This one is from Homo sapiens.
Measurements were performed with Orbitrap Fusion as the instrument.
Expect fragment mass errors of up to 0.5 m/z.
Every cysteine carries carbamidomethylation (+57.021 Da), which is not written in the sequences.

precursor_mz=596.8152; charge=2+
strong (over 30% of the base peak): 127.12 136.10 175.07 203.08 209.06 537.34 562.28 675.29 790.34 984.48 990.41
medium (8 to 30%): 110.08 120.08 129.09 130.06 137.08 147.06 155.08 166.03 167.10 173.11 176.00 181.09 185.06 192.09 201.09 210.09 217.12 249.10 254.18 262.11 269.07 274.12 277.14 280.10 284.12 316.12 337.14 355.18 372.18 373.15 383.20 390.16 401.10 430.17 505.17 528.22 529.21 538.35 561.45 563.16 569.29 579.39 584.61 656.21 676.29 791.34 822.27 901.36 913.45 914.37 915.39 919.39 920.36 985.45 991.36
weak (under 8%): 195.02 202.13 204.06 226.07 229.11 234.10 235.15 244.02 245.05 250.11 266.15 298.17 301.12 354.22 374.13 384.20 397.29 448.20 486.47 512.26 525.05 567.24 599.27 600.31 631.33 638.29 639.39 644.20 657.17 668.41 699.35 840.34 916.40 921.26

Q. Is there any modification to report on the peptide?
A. Yes, it bears a heavy SILAC label on K12.

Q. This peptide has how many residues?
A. Residue count: 12.

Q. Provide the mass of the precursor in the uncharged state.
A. 1191.616 Da, calculated as (m/z − 1.00728) × 2.

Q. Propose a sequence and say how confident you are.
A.
#1 AHAGSTMPSVVK(+8.01): 0.99

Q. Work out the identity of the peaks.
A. 209.06 b2, 984.48 y10, 537.34 y5, 181.09 a2, 155.08 y1, 110.08 immonium H, 913.45 y9, 280.10 b3, 985.45 y10 iso1, 262.11 b3-H2O, 254.18 y2, 561.45 y11²⁺, 914.37 y9 iso1, 656.21 b7, 538.35 y5 iso1, 822.27 b9-H2O, 337.14 b4, 638.29 b7-H2O, 657.17 b7 iso1, 840.34 b9, 668.41 y6

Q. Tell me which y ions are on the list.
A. y1, y2, y5, y6, y9, y10 and y11.